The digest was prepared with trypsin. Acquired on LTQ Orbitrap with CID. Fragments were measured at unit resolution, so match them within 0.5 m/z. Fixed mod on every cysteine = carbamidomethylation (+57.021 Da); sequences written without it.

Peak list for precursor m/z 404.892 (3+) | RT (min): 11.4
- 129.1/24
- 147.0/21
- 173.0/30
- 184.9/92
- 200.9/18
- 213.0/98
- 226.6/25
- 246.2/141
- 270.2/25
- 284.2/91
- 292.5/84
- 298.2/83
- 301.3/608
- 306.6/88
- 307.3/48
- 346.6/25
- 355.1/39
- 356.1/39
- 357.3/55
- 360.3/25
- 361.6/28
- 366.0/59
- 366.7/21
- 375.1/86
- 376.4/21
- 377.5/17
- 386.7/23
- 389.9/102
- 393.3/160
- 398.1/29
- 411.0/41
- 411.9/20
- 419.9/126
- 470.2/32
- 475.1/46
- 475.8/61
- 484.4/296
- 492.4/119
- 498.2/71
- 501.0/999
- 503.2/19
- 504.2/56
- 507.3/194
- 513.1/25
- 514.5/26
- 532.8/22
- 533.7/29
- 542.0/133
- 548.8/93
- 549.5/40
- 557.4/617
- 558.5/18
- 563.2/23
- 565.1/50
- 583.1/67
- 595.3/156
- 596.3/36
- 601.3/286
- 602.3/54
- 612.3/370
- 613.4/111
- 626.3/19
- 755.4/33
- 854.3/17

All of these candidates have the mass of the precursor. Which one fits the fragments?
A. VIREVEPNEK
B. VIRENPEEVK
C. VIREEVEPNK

The answer is B, VIRENPEEVK. Matched b and y ions per candidate: 9 for A, 17 for B and 7 for C.

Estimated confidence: 0.99
Fragment annotation: 129.1 (y1-H2O), 147.0 (y1), 184.9 (b3²⁺ or a2), 213.0 (b2), 246.2 (y2), 301.3 (y5²⁺), 306.6 (b5²⁺), 355.1 (b6²⁺), 375.1 (y3), 419.9 (b7²⁺), 484.4 (b8²⁺), 498.2 (b4), 501.0 (y8²⁺), 504.2 (y4), 533.7 (b9²⁺), 548.8 (y9-NH3²⁺ or y9-H2O²⁺), 557.4 (y9²⁺), 595.3 (b5-NH3), 596.3 (b5-NH3 13C), 601.3 (y5), 602.3 (y5 13C), 612.3 (b5), 613.4 (b5 13C)